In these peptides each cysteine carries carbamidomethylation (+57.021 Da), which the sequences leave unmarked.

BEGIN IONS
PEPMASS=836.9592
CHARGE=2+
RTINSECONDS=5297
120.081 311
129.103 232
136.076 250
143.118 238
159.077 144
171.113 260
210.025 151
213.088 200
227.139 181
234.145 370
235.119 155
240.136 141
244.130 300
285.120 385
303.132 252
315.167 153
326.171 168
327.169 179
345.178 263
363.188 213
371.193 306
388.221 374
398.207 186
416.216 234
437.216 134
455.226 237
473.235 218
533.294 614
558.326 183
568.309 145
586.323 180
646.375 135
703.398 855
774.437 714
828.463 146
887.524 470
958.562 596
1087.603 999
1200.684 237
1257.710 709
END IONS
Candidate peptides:
* ASSGLGIEALAGLGLESK 99%
Elemental formula: C72H125N19O26; Monoisotopic mass: 1671.9043 Da; Share of listed intensity explained: 81%; Cleavages seen: 13 of 17; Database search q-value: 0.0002; Neutral mass: 1671.904 Da; Order not fixed by the main ion series: A1-S2, S3-G4, G14-L15, S17-K18
Fragment ions: 129.10 y1-H2O, 143.12 int GL-CO, 159.08 b2, 171.11 int GL, 234.15 y2, 285.12 b4-H2O, 303.13 b4, 315.17 int SGLG, 345.18 y3-H2O, 363.19 y3, 371.19 int GIEA, 388.22 a5, 398.21 b5-H2O, 416.22 b5, 455.23 b6-H2O, 473.24 b6, 533.29 y5, 558.33 a7, 568.31 b7-H2O, 586.32 b7, 646.38 y6, 703.40 y7, 774.44 y8, 887.52 y9, 958.56 y10, 1087.60 y11, 1200.68 y12, 1257.71 y13

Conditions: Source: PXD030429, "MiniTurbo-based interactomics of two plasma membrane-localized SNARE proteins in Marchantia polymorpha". The sample was taken from Marchantia polymorpha. Enzymatic digestion was performed using trypsin. Tandem mass spectra were obtained on Q Exactive by means of HCD fragmentation.